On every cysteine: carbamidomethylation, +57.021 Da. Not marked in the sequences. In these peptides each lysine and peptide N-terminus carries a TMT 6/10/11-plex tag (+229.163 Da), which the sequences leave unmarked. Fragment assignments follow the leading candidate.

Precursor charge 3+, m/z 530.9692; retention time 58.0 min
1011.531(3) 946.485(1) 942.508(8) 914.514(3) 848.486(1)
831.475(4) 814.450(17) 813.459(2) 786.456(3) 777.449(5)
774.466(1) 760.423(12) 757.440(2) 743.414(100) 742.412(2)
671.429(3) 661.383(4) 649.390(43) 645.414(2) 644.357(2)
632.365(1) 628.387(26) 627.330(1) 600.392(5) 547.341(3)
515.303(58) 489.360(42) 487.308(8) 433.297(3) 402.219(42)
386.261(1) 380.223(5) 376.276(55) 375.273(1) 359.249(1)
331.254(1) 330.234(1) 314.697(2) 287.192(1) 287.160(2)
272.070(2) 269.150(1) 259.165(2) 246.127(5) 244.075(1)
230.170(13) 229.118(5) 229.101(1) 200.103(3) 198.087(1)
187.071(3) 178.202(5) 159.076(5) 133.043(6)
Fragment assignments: 133.043 [C(cam) immonium], 159.076 [int(DA-CO)], 187.071 [int(DA)], 200.103 [int(AQ)], 229.118 [int(DI)], 230.170 [whole tag], 287.192 [b1], 359.249 [y1-NH3], 376.276 [y1], 402.219 [b2], 487.308 [a3], 489.360 [y2], 515.303 [b3], 600.392 [a4], 628.387 [b4], 632.365 [y3-NH3], 649.390 [y3], 743.414 [b5], 760.423 [y4-NH3], 777.449 [y4], 786.456 [a6], 814.450 [b6], 848.486 [y5], 914.514 [a7], 942.508 [b7], 946.485 [y6-NH3]
Possible identities: {"GDILDAQCLK": "99%"}
Modified residues: only the fixed ones
Molecular formula: C63[13C]8H121N15[15N]2O21S
Calculated mass: 1589.8853 Da
Cleavages seen: 9 of 9
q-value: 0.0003
Order not shown by the fragments: none

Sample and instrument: Organism(s): Mus musculus. The sample: run type: fraction series; material: liver; genotype: Hlcs floxed; time: 24 h fasted; tmt mix: eGFP-injected control and iCre-injected Hlcs liver knockout; fraction: 3. The peptides result from digestion with trypsin. Instrument: Orbitrap Fusion Lumos (fragmentation by HCD).